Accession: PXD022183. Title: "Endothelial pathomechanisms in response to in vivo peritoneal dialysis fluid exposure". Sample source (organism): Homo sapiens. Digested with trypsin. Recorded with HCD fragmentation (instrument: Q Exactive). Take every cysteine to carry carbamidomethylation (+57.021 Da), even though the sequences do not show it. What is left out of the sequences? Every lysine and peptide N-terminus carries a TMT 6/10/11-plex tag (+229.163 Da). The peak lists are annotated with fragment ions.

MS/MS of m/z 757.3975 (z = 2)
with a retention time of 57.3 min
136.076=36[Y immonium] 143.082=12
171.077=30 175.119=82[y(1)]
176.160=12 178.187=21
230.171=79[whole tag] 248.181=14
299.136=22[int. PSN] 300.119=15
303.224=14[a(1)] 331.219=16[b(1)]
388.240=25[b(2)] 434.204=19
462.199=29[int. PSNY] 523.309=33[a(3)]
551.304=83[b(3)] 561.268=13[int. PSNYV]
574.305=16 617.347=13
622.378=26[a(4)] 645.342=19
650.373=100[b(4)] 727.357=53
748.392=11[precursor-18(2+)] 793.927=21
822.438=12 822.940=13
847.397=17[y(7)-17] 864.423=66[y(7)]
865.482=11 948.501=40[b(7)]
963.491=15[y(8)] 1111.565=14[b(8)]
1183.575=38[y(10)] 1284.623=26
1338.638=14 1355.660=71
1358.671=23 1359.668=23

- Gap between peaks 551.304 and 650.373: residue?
  The spacing of 99.069 matches valine (V), whose residue mass is 99.068.

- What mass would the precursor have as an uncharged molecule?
  Computed: 1512.780 Da. Method: (m/z − 1.00728) × 2.

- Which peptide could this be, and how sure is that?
  * TGYVPSNYVER: 99%